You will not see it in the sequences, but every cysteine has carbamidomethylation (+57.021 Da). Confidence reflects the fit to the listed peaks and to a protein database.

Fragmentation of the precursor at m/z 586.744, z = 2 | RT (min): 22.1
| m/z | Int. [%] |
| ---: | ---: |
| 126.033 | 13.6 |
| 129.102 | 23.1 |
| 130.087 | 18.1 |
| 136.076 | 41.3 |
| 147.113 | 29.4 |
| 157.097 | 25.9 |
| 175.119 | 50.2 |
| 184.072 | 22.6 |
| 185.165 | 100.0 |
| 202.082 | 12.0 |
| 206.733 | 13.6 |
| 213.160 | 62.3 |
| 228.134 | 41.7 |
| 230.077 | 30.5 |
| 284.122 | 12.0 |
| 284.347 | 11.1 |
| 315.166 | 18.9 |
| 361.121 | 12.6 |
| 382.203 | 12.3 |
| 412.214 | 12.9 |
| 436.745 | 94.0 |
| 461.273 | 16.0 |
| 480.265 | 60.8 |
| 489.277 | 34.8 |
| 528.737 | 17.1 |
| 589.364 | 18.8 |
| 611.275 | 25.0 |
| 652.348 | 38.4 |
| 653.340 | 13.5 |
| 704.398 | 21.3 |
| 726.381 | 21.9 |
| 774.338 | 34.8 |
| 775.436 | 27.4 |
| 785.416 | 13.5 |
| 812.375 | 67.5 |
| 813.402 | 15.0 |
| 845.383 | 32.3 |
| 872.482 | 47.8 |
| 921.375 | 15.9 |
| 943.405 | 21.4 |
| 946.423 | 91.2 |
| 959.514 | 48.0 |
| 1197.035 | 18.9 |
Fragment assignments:
mz,ion
175.12,y(1)
489.28,y(4)
652.35,y(5)
812.38,y(6)
943.41,y(7)
230.08,b(2)
361.12,b(3)
202.08,a(2)
315.17,int. SLN
136.08,Imm-Y
Sequence: NDMCYSLNR
Assignment confidence: firm, 99%
Also possible: none
Mods: only the fixed ones
Matched intensity: 24%
Backbone bonds with an ion: 5 of 8
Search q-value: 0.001
Observed mass: 1171.473 Da
Probable second peptide in the scan: VQTAYFSSDR (2+, m/z 587.28): b(2) 228.13, y(5) 611.28, y(6) 774.34, y(7) 845.38, y(8) 946.42

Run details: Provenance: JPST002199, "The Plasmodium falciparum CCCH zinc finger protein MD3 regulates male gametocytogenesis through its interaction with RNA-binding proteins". Sample details: organism: Plasmodium falciparum. The proteins had been digested by trypsin. How were the ions fragmented? By HCD.